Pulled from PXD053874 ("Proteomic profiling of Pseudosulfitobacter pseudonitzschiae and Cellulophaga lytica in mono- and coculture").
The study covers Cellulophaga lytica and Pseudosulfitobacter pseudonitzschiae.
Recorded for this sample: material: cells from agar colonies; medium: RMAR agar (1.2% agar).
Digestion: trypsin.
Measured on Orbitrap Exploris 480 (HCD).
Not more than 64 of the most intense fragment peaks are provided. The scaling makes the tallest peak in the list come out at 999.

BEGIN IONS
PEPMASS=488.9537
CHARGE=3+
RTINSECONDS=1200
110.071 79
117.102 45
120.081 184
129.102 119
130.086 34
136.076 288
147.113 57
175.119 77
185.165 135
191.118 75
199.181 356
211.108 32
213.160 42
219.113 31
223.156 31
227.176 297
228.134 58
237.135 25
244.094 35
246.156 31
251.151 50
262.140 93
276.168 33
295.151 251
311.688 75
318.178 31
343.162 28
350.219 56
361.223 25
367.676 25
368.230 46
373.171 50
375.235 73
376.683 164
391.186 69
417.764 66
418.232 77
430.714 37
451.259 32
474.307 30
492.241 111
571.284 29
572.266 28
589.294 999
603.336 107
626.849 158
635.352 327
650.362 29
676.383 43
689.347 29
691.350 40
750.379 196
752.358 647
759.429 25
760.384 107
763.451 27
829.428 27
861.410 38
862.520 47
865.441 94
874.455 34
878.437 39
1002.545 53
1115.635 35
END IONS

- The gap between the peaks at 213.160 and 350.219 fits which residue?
  The observed gap, 137.059, agrees with the residue mass of histidine (H), 137.059.

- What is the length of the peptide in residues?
  The peptide is 13 residues long.

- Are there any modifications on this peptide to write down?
  Modifications to report: none.

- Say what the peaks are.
  147.11 → y1
262.14 → y2
391.19 → y3
603.34 → y5
759.43 → y7
874.46 → y8
1002.55 → y9
1115.64 → y10
626.85 → y11^2
418.23 → y11^3
676.38 → y12^2
451.26 → y12^3
213.16 → b2
350.22 → b3
763.45 → b7
862.52 → b8
129.10 → y1-H2O
130.09 → y1-NH3
373.17 → y3-H2O
185.17 → a2
110.07 → Imm-H

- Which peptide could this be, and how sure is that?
  IVHLKDGVIVEDK - 99%